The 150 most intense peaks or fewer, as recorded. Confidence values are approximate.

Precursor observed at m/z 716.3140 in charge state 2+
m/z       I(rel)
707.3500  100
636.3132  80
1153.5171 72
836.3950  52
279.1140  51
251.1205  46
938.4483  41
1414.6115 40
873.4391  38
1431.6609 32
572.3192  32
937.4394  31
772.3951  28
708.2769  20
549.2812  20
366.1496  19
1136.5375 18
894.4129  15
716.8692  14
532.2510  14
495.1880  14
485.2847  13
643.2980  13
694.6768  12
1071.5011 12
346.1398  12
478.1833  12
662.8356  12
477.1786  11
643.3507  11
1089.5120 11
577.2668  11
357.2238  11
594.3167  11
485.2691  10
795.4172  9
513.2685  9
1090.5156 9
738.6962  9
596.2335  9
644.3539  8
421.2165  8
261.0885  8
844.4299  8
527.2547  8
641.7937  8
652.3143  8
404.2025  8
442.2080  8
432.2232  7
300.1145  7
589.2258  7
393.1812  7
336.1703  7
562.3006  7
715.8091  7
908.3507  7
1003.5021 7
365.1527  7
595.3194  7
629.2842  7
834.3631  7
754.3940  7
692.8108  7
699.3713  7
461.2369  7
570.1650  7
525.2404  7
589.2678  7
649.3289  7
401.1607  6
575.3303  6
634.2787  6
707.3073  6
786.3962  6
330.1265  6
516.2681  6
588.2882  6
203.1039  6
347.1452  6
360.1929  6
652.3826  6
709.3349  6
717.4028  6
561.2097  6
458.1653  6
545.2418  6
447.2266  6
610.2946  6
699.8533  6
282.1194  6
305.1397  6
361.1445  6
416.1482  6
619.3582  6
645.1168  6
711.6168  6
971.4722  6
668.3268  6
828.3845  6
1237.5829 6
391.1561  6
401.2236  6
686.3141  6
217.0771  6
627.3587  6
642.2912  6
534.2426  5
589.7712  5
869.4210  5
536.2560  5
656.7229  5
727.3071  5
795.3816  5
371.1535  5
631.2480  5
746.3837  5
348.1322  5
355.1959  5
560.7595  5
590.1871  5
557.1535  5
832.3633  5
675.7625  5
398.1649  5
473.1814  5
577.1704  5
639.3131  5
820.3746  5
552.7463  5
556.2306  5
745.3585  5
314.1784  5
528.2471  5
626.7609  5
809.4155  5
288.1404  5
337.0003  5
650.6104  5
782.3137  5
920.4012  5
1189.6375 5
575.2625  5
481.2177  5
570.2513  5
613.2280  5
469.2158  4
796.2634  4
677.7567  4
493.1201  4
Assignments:
y3: 421.2165
y4: 549.2812
y5: 636.3132
y6: 707.3500
y7: 836.3950
y8: 937.4394
y8^2: 469.2158
y10: 1153.5171
y10^2: 577.2668
b2: 279.1140
b3: 366.1496
b4: 495.1880
b5: 596.2335
y3-CH4SO: 357.2238
y3-NH3: 404.2025
y4-CH4SO: 485.2847
y4-NH3: 532.2510
y5-CH4SO: 572.3192
y6-CH4SO: 643.3507
y7-CH4SO: 772.3951
y8-CH4SO: 873.4391
y8-NH3: 920.4012
y9-NH3^2: 525.2404
y10-CH4SO: 1089.5120
y11-H2O^2: 641.7937
b3-H2O: 348.1322
b4-H2O: 477.1786
a2: 251.1205
parent-H2O^2: 707.3073
y11-H2O^2 M+1: 642.2912
y6-CH4SO M+1: 644.3539
y10-CH4SO M+1: 1090.5156
Peptide: MFSETEASQVM[+15.9949]R
Chance of being right: 0.99
Formula: C58H94N16O22S2 | Intensity explained: 46% | Backbone bonds with an ion: 8 of 11 | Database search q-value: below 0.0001 | Source protein: Mitochondrial import inner membrane translocase subunit tim44 (tim44, O60084) | Residues: 260-271 | Organism: Schizosaccharomyces pombe | Measured neutral mass: 1430.613 Da | Stretches of unproven order: M1-F2, V10-R12

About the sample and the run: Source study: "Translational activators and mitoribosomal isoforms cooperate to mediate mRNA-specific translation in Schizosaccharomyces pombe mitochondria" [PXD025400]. The material is from Schizosaccharomyces pombe 927. The study identifies translational activators (Cbp7, Cbp8) and partners controlling Cytb and Cox1 synthesis in fission yeast mitochondria. cMyc-tagged Cbp7, Mrh5 and Ppr4 were immunoprecipitated from mitochondrial extracts, with an untagged wild type as control, and co-purifying proteins were identified by LC-MS/MS. Recorded for this sample: material: mitochondria; extract: anti-cMyc immunoprecipitate. The peptides result from digestion with trypsin. Acquired on timsTOF Pro.